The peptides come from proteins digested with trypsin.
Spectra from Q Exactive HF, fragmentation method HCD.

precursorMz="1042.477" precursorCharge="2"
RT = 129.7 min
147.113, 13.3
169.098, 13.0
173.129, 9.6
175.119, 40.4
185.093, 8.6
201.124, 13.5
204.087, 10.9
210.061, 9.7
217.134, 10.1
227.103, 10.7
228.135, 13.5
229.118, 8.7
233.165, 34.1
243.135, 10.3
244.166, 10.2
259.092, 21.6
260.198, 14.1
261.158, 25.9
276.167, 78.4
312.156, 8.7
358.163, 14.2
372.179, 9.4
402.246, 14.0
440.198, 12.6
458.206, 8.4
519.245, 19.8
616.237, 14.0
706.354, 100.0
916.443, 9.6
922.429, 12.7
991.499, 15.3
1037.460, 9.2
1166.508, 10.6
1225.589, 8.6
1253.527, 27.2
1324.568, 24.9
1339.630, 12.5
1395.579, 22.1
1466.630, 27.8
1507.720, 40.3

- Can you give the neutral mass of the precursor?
  With 1.00728 as the proton mass, (m/z − 1.00728) × 2 = 2082.939 Da.

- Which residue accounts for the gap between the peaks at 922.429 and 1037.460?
  The two peaks differ by 115.031; this matches aspartate (D), residue mass 115.027.

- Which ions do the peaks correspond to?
  175.12: y1 +R, 276.17: y2 +T, 706.35: y6, 922.43: y8 +TD, 1037.46: y9 +D, 1166.51: y10 +E, 1253.53: y11 +S, 1324.57: y12 +A, 1466.63: y14 +AA, 261.16: b2 +FI, 519.25: b4 +EE, 233.17: a2, 201.12: int EV-CO, 229.12: int EV, 243.14: int IE, 259.09: int EE, 358.16: int EEV, 372.18: int IEE

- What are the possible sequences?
  FIEEVAAASEDTDPFADTR
Confidence: 0.99